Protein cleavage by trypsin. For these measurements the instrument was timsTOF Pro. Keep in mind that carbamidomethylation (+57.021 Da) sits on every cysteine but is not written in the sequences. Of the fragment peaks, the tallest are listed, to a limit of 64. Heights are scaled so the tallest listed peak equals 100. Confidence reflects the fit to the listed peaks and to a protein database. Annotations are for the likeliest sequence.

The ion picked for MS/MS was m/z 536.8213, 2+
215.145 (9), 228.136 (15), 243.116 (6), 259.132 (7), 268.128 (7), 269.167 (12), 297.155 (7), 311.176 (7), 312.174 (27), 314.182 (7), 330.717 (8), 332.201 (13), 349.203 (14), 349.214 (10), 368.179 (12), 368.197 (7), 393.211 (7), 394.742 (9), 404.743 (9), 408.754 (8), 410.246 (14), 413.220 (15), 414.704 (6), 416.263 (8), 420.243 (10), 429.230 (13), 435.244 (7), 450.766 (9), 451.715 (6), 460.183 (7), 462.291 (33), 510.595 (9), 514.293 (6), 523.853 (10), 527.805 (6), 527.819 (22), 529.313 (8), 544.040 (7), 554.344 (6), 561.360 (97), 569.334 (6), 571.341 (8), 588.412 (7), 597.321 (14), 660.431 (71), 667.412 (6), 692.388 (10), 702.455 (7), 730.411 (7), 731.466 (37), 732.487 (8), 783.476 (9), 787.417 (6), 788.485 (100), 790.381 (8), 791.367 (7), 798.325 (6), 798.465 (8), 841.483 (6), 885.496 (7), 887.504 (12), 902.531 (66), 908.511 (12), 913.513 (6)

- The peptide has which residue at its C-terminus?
  The residue is lysine (K).

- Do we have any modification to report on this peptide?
  Negative.

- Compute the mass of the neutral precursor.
  1071.628 Da, the result of (m/z minus 1.00728) times 2.

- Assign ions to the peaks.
  349.203 (y3); 462.291 (y4); 561.360 (y5); 660.431 (y6); 330.717 (y6++); 731.466 (y7); 788.485 (y8); 394.742 (y8++); 902.531 (y9); 413.220 (b5); 885.496 (y9-NH3); 268.128 (b3-NH3); 908.511 (b10-H2O); 527.819 (p-H2O++); 228.136 (LN internal)

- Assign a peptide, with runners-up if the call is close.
  GLNGAVVITTK (0.99)

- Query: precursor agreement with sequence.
  The calculated value is m/z 536.8217, and the resulting error is -0.7 ppm.

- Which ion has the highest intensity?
  m/z 788.485 represents y8, namely the last 8 residues (GAVVITTK), charge 1+.

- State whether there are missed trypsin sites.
  It has none.